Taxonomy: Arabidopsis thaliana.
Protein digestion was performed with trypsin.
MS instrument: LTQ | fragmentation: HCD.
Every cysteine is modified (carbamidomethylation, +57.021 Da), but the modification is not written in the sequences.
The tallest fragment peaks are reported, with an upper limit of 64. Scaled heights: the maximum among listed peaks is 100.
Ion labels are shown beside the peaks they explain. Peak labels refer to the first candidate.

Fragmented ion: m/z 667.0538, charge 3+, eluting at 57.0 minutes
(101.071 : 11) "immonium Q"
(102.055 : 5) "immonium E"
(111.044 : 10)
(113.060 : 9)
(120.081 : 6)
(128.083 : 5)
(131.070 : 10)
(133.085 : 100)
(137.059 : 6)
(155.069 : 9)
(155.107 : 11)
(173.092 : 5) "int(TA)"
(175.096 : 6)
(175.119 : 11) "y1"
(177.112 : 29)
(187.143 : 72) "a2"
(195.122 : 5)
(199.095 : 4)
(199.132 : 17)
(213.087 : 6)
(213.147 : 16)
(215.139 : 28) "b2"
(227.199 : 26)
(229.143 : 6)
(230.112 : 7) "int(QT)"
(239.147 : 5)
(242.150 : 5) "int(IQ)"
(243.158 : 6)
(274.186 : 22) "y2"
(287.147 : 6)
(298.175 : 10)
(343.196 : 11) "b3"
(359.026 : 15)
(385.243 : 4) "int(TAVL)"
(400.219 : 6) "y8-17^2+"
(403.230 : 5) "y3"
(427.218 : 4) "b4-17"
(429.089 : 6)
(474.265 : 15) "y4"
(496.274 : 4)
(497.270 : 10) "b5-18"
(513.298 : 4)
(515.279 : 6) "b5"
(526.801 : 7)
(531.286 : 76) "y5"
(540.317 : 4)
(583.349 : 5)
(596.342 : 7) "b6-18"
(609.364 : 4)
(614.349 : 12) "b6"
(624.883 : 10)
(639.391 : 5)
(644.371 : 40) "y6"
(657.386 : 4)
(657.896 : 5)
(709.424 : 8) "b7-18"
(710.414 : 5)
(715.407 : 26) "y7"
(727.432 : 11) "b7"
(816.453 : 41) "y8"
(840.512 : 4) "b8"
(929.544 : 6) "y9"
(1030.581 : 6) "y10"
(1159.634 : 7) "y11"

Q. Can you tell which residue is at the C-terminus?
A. R, that is, arginine.

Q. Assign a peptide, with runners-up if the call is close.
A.
1. TIQTAVLIETLTALGAEVR (99%)